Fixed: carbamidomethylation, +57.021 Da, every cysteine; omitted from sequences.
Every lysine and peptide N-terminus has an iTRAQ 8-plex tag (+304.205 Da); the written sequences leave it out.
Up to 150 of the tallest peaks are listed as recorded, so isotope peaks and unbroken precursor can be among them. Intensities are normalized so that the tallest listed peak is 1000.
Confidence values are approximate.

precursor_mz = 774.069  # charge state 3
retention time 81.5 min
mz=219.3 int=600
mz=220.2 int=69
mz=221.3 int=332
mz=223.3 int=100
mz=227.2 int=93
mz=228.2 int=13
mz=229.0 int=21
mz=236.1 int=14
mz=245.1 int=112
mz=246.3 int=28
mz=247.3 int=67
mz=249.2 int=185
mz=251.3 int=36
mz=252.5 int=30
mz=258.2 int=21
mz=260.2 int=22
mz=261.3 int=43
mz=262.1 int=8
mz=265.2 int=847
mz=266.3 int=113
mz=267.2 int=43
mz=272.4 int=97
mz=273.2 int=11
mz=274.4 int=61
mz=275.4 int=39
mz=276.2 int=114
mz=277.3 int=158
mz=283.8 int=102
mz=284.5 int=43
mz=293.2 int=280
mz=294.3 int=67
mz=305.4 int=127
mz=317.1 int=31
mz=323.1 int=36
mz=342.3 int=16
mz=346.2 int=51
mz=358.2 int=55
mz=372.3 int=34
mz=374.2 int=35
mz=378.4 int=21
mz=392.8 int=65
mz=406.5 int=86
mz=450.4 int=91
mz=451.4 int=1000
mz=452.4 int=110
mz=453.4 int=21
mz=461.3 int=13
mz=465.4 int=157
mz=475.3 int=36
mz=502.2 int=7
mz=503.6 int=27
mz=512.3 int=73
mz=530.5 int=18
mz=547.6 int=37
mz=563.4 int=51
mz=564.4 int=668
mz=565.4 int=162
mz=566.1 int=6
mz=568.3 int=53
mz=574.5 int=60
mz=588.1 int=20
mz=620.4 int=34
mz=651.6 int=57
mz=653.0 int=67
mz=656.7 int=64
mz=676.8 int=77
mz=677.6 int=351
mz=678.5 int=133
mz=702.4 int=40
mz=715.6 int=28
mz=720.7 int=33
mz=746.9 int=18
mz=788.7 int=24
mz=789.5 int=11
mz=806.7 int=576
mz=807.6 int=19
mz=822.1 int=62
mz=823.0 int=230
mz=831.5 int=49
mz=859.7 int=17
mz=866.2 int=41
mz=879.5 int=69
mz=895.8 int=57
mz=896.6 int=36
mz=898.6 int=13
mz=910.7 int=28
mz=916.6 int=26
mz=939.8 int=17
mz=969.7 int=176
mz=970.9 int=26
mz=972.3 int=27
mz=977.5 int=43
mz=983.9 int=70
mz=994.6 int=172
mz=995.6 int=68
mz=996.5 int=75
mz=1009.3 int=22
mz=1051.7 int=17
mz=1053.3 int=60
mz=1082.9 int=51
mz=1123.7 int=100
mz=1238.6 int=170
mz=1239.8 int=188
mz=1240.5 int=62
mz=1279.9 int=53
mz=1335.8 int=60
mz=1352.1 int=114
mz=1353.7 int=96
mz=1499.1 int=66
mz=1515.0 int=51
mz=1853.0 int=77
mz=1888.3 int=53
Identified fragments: y1 at 451.4; y2 at 564.4; y3 at 677.6; y4 at 806.7; y5 at 969.7; y6 at 1082.9; b1 at 465.4; b6 at 994.6; b7 at 1123.7; b8 at 1238.6; y4-H2O at 788.7; y1 iso1 at 452.4; y2 iso1 at 565.4; y3 iso1 at 678.5; y4-H2O iso1 at 789.5; y4 iso1 at 807.6; y5 iso1 at 970.9; b6 iso1 at 995.6
Plausible peptides:
1. CEGDEVEDLYELLK (confidence 0.99)
PTMs: only the fixed ones | Chemical formula: C87[13C]14H162N22[15N]2O35S | Monoisotopic mass: 2319.1766 Da | Matched intensity: 36% | Bonds covered: 9 of 13 | Precursor neutral mass: 2319.185 Da

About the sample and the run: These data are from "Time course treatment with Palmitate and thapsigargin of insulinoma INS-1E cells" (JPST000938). Organism(s): Rattus rattus. Experimental condition: material: INS-1E insulinoma cells; strain: INS-1E. Proteins were proteolysed with trypsin. Mass spectrometer LTQ Orbitrap Velos, fragmentation CID. Low-resolution MS/MS; allow 0.5 m/z on fragment masses.